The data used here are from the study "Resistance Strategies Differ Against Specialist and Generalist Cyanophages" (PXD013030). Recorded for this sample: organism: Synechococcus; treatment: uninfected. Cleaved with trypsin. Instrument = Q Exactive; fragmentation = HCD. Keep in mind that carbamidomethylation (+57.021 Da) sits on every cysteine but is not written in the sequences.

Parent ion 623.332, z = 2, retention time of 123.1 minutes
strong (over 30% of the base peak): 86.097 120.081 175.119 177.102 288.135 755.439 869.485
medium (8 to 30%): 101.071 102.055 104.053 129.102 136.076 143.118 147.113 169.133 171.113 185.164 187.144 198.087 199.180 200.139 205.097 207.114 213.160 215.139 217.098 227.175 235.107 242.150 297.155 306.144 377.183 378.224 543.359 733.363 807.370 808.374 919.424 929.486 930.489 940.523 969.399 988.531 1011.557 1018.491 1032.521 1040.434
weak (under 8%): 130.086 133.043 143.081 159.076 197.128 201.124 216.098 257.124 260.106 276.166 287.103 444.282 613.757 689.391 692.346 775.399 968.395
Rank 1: FSAANPDAALIR
Conf.: 99%
Not ruled out: none close
Modified residues: none; Matched intensity: 48%; Measured neutral mass: 1244.649 Da; Cleavage: one end was not made by the enzyme
Fragment ions:
86.097  imm L/I
120.081  imm F
143.081  int(AA)
159.076  int(SA)
175.119  y1
199.180  int(LI-CO)
207.114  a2
217.098  b2-H2O
227.175  int(LI)
235.107  b2
257.124  int(AAN)
288.135  b3-H2O
306.144  b3
377.183  b4
378.224  y7++
543.359  y5
755.439  y7
869.485  y8
940.523  y9
1011.557  y10